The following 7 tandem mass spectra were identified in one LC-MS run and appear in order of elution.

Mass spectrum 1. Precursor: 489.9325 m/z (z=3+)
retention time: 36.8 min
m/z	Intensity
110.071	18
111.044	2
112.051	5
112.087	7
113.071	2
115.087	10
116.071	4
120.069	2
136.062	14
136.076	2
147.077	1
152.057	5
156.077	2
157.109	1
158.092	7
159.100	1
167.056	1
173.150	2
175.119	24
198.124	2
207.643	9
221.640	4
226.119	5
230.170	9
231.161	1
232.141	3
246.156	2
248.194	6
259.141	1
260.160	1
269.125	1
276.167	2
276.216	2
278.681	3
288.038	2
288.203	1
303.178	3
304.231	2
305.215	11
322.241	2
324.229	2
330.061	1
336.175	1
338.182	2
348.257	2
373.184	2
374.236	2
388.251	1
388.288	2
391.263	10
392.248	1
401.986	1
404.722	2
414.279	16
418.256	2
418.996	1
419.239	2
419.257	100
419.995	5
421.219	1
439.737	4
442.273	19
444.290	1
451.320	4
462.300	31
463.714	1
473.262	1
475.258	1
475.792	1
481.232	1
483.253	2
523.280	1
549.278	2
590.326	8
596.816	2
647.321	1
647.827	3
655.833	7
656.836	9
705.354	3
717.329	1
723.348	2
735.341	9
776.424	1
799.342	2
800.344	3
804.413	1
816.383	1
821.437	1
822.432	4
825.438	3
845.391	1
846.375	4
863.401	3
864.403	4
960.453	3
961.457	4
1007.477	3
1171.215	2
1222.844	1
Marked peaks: 175.119 [y1 +R], 276.167 [y2 +T], 590.326 [y5 +SLN], 705.354 [y6 +D], 1007.477 [y9 +SSQ], 231.161 [b1^2 +[+304.2071]-R], 439.737 [b5^2], 483.253 [b6^2 +S], 596.816 [b8^2 +LN], 157.109 [y1-H2O], 158.092 [y1-NH3], 259.141 [y2-NH3], 373.184 [y3-NH3], 816.383 [y7-NH3], 112.087 [Imm-R-NH3], 305.215 [tag ion]
Hits:
* [+304.2071]-RSSQDSLNTR 0.90
Elemental formula: C52[13C]7H103N19[15N]2O22; Precursor error: -0.4 ppm; Explained intensity: 16%; Bonds covered: 6 of 9; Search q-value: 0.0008; Species: Homo sapiens

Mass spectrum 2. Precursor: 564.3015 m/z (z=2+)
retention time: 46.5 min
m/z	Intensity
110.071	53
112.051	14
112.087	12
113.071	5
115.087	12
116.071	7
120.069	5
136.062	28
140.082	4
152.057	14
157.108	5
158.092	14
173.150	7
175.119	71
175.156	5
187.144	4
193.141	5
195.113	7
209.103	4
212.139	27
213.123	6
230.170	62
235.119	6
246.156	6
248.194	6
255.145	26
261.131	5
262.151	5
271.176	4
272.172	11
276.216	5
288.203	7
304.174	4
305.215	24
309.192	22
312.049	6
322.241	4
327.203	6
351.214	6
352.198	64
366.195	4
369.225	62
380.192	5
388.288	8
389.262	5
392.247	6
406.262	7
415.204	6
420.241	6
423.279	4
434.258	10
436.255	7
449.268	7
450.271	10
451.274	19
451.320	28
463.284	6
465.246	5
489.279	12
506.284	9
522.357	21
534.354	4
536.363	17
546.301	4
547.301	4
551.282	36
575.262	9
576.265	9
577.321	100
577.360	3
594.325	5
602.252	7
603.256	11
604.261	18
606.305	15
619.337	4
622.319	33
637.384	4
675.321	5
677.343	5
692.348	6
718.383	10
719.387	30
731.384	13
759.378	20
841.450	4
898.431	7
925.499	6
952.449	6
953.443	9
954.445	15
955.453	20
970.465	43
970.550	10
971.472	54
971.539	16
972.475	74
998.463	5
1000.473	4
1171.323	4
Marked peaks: 175.119 [y1 +R], 272.172 [y2 +P], 369.225 [y3 +P], 506.284 [y4 +H], 577.321 [y5 +A], 692.348 [y6 +D], 436.255 [b1 +[+304.2071]-M], 551.282 [b2 +D], 622.319 [b3 +A], 759.378 [b4 +H], 380.192 [b4^2], 157.108 [y1-H2O], 158.092 [y1-NH3], 255.145 [y2-NH3], 351.214 [y3-H2O], 352.198 [y3-NH3], 675.321 [y6-NH3], 594.325 [a3], 731.384 [a4], 110.071 [Imm-H], 112.087 [Imm-R-NH3], 305.215 [tag ion]
Hits:
* [+304.2071]-MDAHPPR 0.99
Elemental formula: C42[13C]7H79N13[15N]2O13S; Precursor error: +0.6 ppm; Explained intensity: 40%; Bonds covered: 6 of 6; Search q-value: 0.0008

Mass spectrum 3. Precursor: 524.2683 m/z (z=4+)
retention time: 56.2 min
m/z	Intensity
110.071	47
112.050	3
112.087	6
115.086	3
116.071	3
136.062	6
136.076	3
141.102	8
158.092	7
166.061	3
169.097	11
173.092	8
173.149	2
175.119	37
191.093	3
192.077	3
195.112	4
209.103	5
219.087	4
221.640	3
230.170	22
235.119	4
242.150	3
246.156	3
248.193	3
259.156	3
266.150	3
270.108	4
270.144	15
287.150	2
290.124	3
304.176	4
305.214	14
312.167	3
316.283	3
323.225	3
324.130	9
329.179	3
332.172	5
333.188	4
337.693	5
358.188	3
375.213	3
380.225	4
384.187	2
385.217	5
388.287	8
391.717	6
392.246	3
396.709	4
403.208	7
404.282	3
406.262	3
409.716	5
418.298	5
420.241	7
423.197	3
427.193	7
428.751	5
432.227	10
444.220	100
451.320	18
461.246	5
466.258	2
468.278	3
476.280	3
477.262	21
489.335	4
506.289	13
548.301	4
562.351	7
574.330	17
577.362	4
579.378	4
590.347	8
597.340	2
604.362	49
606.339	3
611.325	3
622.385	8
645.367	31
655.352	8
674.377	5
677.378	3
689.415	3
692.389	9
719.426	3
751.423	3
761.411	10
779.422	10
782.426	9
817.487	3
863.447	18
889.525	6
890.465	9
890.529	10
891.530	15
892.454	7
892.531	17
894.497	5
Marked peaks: 451.320 [y1 +K[+304.2071]], 622.385 [y3 +GN], 380.225 [y4^2 +H], 428.751 [y5^2 +P], 420.241 [b1 +[+304.2071]-D], 477.262 [b2 +G], 590.347 [b3 +I], 677.378 [b4 +S], 392.246 [a1], 562.351 [a3], 110.071 [Imm-H], 305.214 [tag ion]
Hits:
* [+304.2071]-DGISC[+57.0215]EASNPHGNK[+304.2071] 0.99
Elemental formula: C74[13C]14H142N22[15N]4O30S; Precursor error: -0.8 ppm; Explained intensity: 17%; Bonds covered: 8 of 13; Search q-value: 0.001; Species: Homo sapiens

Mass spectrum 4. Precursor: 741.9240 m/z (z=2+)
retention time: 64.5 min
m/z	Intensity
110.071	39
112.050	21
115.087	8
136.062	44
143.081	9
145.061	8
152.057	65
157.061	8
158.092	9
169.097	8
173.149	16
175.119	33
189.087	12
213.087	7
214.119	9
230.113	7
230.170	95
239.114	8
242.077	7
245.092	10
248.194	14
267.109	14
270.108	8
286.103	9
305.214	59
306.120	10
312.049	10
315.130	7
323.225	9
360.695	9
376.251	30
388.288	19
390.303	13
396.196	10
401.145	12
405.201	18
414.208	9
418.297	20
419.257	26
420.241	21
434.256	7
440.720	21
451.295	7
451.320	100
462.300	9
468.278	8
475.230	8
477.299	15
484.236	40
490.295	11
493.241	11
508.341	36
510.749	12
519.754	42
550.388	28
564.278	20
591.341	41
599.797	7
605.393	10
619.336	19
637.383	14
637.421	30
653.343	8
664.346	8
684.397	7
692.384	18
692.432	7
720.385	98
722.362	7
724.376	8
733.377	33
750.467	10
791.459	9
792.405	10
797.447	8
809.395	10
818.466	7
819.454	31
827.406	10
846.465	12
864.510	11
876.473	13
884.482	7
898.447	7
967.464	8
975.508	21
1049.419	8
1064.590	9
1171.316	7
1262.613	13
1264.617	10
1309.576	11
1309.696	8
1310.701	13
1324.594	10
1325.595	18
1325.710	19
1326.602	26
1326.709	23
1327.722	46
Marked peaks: 451.320 [y1 +K[+304.2071]], 508.341 [y2 +G], 637.383 [y3 +E], 750.467 [y4 +L], 864.510 [y5 +N], 1064.590 [y7 +AE], 419.257 [b1 +[+304.2071]-N], 490.295 [b2 +A], 619.336 [b3 +E], 733.377 [b4 +N], 846.465 [b5 +L], 975.508 [b6 +E], 462.300 [a2], 591.341 [a3], 818.466 [a5], 305.214 [tag ion]
Hits:
* [+304.2071]-NAENLEGK[+304.2071] 0.99
Elemental formula: C51[13C]14H109N13[15N]4O21; Precursor error: -0.0 ppm; Explained intensity: 23%; Bonds covered: 7 of 7; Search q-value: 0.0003; Species: Homo sapiens
Looks chimeric with: [+304.2071]-ATNEVGSDTC[+57.0215]SC[+57.0215]SVK[+304.2071] (3+, m/z 741.70): 477.299 [b2], 550.388 [y2], 637.421 [y3], 720.385 [b4], 797.447 [y4], 819.454 [b5], 876.473 [b6], 884.482 [y5]

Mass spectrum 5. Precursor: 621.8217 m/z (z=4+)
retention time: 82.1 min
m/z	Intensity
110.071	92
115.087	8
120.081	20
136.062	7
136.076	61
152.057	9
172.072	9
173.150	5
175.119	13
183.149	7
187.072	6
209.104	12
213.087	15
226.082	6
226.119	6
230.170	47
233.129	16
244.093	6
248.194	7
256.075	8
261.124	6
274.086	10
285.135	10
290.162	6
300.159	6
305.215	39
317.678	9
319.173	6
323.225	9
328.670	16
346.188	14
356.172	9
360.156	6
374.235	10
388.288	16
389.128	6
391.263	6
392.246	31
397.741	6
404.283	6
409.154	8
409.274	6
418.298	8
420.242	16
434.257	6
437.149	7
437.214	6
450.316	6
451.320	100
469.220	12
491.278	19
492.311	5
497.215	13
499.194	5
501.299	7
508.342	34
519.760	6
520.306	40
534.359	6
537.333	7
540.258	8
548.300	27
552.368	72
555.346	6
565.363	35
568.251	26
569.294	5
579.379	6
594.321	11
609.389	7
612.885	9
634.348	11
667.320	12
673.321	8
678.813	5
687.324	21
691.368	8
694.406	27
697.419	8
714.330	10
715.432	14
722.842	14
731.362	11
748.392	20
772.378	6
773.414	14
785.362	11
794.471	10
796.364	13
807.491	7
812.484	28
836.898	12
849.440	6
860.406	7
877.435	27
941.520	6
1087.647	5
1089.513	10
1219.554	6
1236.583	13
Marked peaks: 451.320 [y1 +K[+304.2071]], 552.368 [y2 +T], 715.432 [y3 +Y], 812.484 [y4 +P], 941.520 [y5 +E], 392.246 [b1 +[+304.2071]-S], 520.306 [b2 +Q], 634.348 [b3 +N], 691.368 [b4 +G], 748.392 [b5 +G], 877.435 [b6 +E], 1089.513 [b8 +PD], 1236.583 [b9 +F], 687.324 [b10^2 +H], 722.842 [b11^2 +A], 772.378 [b12^2 +V], 836.898 [b13^2 +E], 534.359 [y2-H2O], 697.419 [y3-H2O], 794.471 [y4-H2O], 397.741 [y4-H2O^2], 731.362 [b5-NH3], 860.406 [b6-NH3], 1219.554 [b9-NH3], 678.813 [b10-NH3^2], 714.330 [b11-NH3^2], 492.311 [a2], 849.440 [a6], 172.072 [int NG], 187.072 [int GE], 209.104 [int HA], 213.087 [int PD], 226.082 [int GGE-H2O], 233.129 [int PY-CO], 244.093 [int GGE], 261.124 [int PY], 285.135 [int FH], 356.172 [int FHA], 360.156 [int PDF], 437.214 [int HAVE], 497.215 [int PDFH], 568.251 [int PDFHA], 667.320 [int PDFHAV], 110.071 [Imm-H], 120.081 [Imm-F], 136.076 [Imm-Y], 305.215 [tag ion]
Hits:
* [+304.2071]-SQNGGEPDFHAVEPYTK[+304.2071] 0.99
Elemental formula: C98[13C]14H168N24[15N]4O35; Precursor error: -0.0 ppm; Explained intensity: 60%; Bonds covered: 15 of 16; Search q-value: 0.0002; Species: Homo sapiens

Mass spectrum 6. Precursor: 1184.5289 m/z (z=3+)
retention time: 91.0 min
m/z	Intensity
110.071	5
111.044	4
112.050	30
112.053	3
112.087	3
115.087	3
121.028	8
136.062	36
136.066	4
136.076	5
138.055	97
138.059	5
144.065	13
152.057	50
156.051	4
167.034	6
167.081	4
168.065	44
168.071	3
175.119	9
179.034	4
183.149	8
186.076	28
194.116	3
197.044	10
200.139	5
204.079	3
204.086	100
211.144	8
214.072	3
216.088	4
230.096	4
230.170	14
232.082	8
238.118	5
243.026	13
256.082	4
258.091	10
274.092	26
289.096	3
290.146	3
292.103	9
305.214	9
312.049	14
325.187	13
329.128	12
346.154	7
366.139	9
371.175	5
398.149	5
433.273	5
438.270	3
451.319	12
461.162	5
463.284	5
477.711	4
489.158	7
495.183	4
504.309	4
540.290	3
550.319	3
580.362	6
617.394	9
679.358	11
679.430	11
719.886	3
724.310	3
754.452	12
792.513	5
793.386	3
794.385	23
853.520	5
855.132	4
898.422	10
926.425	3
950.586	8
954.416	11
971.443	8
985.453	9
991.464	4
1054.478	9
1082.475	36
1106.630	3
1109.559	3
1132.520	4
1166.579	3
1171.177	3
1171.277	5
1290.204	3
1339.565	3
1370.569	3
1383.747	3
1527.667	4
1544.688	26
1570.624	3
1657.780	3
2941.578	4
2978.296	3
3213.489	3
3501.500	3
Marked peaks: 175.119 [y1 +R], 290.146 [y2 +D], 540.290 [y4 +HL], 898.422 [y7 +PTC[+57.0215]], 985.453 [y8 +S], 1132.520 [y9 +F], 1544.688 [y13], 1657.780 [y14 +I], 463.284 [b2 +[+304.2071]-GT], 550.319 [b3 +S], 679.358 [b4 +E], 794.385 [b5 +D], 954.416 [b6 +C[+57.0215]], 1082.475 [b7 +Q], 1339.565 [b9 +PC[+57.0215]], 1570.624 [b11 +AC[+57.0215]], 1527.667 [y13-NH3], 926.425 [a6], 1054.478 [a7], 110.071 [Imm-H], 112.087 [Imm-R-NH3], 305.214 [tag ion]
Hits:
* [+304.2071]-GTSEDC[+57.0215]QPC[+57.0215]AC[+57.0215]PLNIPSNNFSPTC[+57.0215]HLDR 0.99
Elemental formula: C139[13C]7H228N42[15N]2O51S4; Precursor error: -0.3 ppm; Explained intensity: 19%; Bonds covered: 16 of 27; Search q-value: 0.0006; Species: Homo sapiens

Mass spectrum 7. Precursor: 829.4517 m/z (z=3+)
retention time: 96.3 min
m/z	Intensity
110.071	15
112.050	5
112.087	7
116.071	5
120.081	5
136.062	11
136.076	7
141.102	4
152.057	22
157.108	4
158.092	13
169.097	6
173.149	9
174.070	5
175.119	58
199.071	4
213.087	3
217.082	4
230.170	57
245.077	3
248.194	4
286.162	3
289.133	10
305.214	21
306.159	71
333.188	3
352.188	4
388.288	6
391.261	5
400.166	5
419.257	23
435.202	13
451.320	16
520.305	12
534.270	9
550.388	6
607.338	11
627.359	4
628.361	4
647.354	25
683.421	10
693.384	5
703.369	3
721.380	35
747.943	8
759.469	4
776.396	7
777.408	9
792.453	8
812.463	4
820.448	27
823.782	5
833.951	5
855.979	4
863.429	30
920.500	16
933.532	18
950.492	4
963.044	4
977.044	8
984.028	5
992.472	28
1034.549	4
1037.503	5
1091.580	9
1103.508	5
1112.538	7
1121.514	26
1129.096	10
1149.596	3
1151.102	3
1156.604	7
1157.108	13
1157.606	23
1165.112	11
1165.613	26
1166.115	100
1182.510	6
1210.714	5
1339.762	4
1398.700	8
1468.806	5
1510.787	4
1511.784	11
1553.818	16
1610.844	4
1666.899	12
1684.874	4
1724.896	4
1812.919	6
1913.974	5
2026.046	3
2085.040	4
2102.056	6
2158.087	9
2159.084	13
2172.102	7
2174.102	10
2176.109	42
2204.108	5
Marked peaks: 175.119 [y1 +R], 306.159 [y2 +M], 435.202 [y3 +E], 534.270 [y4 +V], 647.354 [y5 +L], 776.396 [y6 +E], 863.429 [y7 +S], 992.472 [y8 +E], 1121.514 [y9 +E], 1553.818 [y10 +K[+304.2071]], 777.408 [y10^2], 1666.899 [y11 +I], 833.951 [y11^2], 984.028 [y14^2 +SNV], 1034.549 [y15^2 +T], 419.257 [b1 +[+304.2071]-N], 520.305 [b2 +T], 607.338 [b3 +S], 721.380 [b4 +N], 820.448 [b5 +V], 933.532 [b6 +I], 683.421 [b7^2 +K[+304.2071]], 747.943 [b8^2 +E], 812.463 [b9^2 +E], 855.979 [b10^2 +S], 920.500 [b11^2 +E], 977.044 [b12^2 +L], 157.108 [y1-H2O], 158.092 [y1-NH3], 289.133 [y2-NH3], 1103.508 [y9-H2O], 703.369 [b4-H2O], 391.261 [a1], 693.384 [a4], 792.453 [a5], 823.782 [parent-NH3^3], 199.071 [int ES-H2O], 217.082 [int ES], 112.087 [Imm-R-NH3], 305.214 [tag ion]
Hits:
* [+304.2071]-NTSNVIK[+304.2071]EESELVEMR 0.99
Elemental formula: C93[13C]14H182N24[15N]4O36S; Precursor error: -0.4 ppm; Explained intensity: 49%; Bonds covered: 15 of 15; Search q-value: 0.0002; Species: Homo sapiens

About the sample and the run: The origin of the sample is Homo sapiens. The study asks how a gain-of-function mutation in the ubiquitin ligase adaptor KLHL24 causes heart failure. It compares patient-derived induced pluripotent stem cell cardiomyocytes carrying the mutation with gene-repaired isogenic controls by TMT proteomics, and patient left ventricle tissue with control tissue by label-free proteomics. The proteins had been digested by trypsin. Spectra were recorded on Orbitrap Exploris 480 using HCD fragmentation.